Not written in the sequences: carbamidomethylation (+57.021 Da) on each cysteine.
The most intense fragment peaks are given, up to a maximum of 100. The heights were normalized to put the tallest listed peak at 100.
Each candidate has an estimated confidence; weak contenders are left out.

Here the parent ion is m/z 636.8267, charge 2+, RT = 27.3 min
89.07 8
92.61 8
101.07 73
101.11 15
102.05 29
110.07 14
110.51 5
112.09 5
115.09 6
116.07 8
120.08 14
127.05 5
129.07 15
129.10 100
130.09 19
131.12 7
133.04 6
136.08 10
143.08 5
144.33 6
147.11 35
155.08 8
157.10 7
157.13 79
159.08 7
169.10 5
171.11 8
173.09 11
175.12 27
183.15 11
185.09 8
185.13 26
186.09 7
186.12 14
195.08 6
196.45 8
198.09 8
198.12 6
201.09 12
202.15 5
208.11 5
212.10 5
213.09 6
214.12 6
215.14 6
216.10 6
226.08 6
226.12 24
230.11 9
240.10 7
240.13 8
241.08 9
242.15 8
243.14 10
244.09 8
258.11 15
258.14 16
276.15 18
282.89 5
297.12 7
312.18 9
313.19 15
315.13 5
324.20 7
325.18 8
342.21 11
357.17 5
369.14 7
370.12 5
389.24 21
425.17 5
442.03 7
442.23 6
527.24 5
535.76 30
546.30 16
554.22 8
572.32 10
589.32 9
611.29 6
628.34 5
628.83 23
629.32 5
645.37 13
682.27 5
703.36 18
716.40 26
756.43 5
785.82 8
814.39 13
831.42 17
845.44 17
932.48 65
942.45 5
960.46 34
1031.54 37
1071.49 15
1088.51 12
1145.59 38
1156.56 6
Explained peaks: 147.11 y1, 276.15 y2, 389.24 y3, 589.32 y5, 703.36 y6, 831.42 y7, 960.46 y8, 1088.51 y9, 185.13 b2, 313.19 b3, 442.23 b4, 129.10 y1-H2O, 130.09 y1-NH3, 258.14 y2-H2O, 814.39 y7-NH3, 942.45 y8-H2O, 1071.49 y9-NH3, 535.76 y9-H2O^2+, 157.13 a2, 297.12 internal-NAE-H2O, 315.13 internal-NAE, 101.07 imm(Q), 101.11 imm(K), 102.05 imm(E)
Plausible peptides:
- ALQEQNAELEK - very high
Modified residues: none
Molecular formula: C53H89N15O21
Precursor error: +2.4 ppm
Backbone bonds with an ion: 8 of 10
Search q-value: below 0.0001
Source protein: Cingulin like 1 (CGNL1, A0A671YK15)
Protein positions: 626-636
Neutral mass: 1271.639 Da
Likely interfering peptide: KNVSEAVANSVR, 2+, precursor 637.35. Ions: 175.12 y1, 243.14 b2, 342.21 b3, 546.30 y5, 629.32 b6, 645.37 y6, 716.40 y7, 845.44 y8, 932.48 y9, 1031.54 y10, 1145.59 y11

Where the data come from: Sample organism: Sparus aurata. The digest was prepared with trypsin. Source instrument: Q Exactive.